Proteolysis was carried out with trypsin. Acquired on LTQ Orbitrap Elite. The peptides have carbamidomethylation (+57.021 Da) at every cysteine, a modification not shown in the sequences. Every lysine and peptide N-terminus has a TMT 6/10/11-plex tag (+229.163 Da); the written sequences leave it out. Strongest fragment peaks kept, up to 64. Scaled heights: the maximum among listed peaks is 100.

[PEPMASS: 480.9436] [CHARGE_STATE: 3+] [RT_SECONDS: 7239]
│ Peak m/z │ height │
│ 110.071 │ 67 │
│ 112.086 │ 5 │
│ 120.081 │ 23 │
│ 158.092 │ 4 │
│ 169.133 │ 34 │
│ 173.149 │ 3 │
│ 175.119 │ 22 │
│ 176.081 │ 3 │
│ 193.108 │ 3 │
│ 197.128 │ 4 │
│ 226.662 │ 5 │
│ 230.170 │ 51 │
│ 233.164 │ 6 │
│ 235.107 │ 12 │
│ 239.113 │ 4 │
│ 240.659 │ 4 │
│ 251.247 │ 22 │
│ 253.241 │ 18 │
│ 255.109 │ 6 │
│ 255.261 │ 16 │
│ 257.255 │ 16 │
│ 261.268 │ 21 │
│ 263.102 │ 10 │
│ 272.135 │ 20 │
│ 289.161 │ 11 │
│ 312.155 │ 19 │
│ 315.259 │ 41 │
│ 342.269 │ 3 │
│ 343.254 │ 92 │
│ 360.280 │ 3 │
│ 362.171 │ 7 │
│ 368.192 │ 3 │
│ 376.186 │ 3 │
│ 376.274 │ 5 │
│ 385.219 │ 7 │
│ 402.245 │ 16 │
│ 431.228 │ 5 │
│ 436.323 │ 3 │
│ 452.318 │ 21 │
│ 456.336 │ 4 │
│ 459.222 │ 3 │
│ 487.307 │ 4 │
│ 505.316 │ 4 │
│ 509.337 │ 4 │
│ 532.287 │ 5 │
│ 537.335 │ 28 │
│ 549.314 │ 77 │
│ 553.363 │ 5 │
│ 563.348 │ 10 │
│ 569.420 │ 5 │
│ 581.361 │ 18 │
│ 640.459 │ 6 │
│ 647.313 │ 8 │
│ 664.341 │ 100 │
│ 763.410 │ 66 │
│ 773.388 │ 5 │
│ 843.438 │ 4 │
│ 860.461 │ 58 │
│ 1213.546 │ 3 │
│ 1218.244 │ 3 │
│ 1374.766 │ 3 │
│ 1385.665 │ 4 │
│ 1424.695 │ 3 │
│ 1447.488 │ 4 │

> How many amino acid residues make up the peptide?
It has 10 residues.

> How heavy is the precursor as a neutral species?
Applying (m/z − 1.00728) × 3 yields 1439.809 Da.

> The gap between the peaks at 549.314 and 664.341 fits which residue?
The gap is 115.027, which matches aspartate (D), residue mass 115.027.

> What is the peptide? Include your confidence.
#1 LHTPVDFLNR [99%]

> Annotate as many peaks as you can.
110.071 is immonium H, 112.086 is immonium R-17, 120.081 is immonium F, 158.092 is y1-17, 169.133 is PV-28 internal, 175.119 is y1, 197.128 is PV internal, 230.170 is intact tag, 235.107 is DF-28 internal, 239.113 is HT internal, 240.659 is b2(2+), 263.102 is DF internal, 272.135 is y2-17, 289.161 is y2, 312.155 is PVD internal, 315.259 is a1, 343.254 is b1, 362.171 is VDF internal, 376.186 is DFL internal, 385.219 is y3-17, 402.245 is y3, 452.318 is a2, 459.222 is PVDF internal, 532.287 is y4-17, 549.314 is y4, 553.363 is a3, 563.348 is b3-18, 581.361 is b3, 647.313 is y5-17, 664.341 is y5, 763.410 is y6, 843.438 is y7-17, 860.461 is y7

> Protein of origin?
Methyltransferase type 11 domain-containing protein (MGAL_10B049670, A0A8B6H7Z8), residues 200 to 209.

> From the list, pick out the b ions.
b1, b2 and b3.